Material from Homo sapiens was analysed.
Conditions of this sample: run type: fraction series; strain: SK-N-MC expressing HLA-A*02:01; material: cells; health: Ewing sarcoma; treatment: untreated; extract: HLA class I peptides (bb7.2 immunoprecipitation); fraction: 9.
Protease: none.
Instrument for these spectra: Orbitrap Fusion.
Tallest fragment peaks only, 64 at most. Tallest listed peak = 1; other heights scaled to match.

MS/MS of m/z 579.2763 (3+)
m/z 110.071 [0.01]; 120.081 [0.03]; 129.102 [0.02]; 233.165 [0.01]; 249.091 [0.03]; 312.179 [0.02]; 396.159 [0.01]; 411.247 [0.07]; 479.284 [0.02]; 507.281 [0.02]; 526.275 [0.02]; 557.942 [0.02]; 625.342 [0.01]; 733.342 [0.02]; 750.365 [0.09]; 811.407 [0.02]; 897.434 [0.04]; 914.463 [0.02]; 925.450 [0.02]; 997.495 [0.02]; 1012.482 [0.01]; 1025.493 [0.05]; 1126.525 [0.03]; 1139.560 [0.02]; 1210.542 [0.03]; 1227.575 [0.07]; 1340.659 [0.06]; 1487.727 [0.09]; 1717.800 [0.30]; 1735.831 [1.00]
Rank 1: M(+15.99)TFITNSNGEVDHRV
Reliability: 0.99
Mods: oxidation on M1 | Mass error: +4.3 ppm | Explained intensity: 24% | Bonds covered: 10 of 14 | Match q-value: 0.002 | Source protein: Zinc finger protein 281 (ZNF281, Q9Y2X9) | Protein's organism: Homo sapiens | Precursor neutral mass: 1734.807 Da
Assigned peaks: 1487.727 y13; 411.247 y3; 1227.575 y11; 1340.659 y12; 249.091 b2; 1126.525 y10; 120.081 imm F; 1210.542 b11; 557.942 precursor-CH4SO+++; 811.407 y7; 925.450 y8; 526.275 y4; 1012.482 y9; 396.159 b3; 110.071 imm H; 625.342 y5